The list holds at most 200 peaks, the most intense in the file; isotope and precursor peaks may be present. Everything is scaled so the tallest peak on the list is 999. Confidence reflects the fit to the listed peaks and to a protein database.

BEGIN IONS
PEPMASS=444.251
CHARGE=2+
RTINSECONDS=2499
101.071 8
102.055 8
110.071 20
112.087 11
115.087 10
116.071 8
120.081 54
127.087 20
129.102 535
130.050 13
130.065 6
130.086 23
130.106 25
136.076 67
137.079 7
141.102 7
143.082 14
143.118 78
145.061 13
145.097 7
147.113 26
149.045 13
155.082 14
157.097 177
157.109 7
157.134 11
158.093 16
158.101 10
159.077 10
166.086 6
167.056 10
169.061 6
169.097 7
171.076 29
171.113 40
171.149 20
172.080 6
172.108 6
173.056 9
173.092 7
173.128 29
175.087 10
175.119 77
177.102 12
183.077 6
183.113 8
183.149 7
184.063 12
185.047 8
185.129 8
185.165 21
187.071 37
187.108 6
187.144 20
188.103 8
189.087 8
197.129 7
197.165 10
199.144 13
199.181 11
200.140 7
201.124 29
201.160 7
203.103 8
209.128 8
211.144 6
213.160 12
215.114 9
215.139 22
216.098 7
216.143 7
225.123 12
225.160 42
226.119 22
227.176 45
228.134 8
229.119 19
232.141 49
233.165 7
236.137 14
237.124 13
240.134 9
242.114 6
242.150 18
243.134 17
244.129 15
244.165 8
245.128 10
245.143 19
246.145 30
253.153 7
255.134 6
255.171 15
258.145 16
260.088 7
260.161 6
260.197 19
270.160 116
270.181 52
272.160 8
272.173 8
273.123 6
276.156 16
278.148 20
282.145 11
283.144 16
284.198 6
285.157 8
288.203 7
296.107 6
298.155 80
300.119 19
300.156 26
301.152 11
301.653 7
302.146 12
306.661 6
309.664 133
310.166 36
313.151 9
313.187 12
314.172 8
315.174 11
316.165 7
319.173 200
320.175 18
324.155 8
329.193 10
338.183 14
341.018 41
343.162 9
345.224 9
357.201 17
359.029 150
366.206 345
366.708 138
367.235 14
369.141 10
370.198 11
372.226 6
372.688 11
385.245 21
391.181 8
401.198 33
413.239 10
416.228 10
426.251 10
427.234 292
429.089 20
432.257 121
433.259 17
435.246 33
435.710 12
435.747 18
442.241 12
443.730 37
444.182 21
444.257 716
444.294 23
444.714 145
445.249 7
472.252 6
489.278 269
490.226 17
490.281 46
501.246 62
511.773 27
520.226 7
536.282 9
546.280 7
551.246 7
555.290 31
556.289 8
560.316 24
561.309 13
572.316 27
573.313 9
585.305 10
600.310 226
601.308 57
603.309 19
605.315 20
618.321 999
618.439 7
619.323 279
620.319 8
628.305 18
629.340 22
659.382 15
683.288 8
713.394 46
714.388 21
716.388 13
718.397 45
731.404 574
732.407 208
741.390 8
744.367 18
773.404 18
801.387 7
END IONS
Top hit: GVLQ(deam)GLSGR (confidence 0.99)
Modified residues: deamidation on Q4
Calculated monoisotopic mass: 886.4872 Da
Matched intensity: 59%
Bond coverage: 7 of 8
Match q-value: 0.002
Protein's organism: Homo sapiens
Order taken from the database: G1-V2
Marked peaks:
mz,ion
618.321,y6
731.404,y7
129.102,a2
366.206,y7++
619.323,y6 iso1
489.278,y5
600.310,y6-H2O
732.407,y7 iso1
319.173,y3
157.097,b2
366.708,y7++ iso1
309.664,y6++
432.257,y4
143.118,internal GL-CO
175.119,y1
601.308,y6-H2O iso1
270.181,b3
232.141,y2
490.281,y5 iso1
171.113,internal GL
187.071,internal Q(deam)G
310.166,y6++ iso1
435.246,precursor-H2O++
173.128,internal LS-CO
201.124,internal LS
300.156,internal LQ(deam)G
215.139,internal LQ(deam)-CO
185.165,internal VL-CO
245.143,y5++
320.175,y3 iso1
435.747,precursor-H2O++ iso1
433.259,y4 iso1
243.134,internal LQ(deam)
357.201,y7-H2O++
158.093,y1-NH3
258.145,internal GLS
236.137,y5-H2O++
145.061,internal SG
302.146,y3-NH3
213.160,internal VL
112.087,R-NH3 immonium
301.152,y6-NH3++
159.077,internal Q(deam)G-CO
413.239,internal LQ(deam)GL
215.114,y2-NH3
240.134,internal GLS-H2O
183.113,internal LS-H2O
157.109,y1-H2O
216.143,internal LQ(deam)-CO iso1
301.653,y6-NH3++ iso1
472.252,y5-NH3

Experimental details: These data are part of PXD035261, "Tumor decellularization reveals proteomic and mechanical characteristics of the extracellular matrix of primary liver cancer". The specimen is from Homo sapiens. Enzyme used for proteolysis: trypsin. Mass spectrometer Orbitrap Fusion Lumos, fragmentation HCD.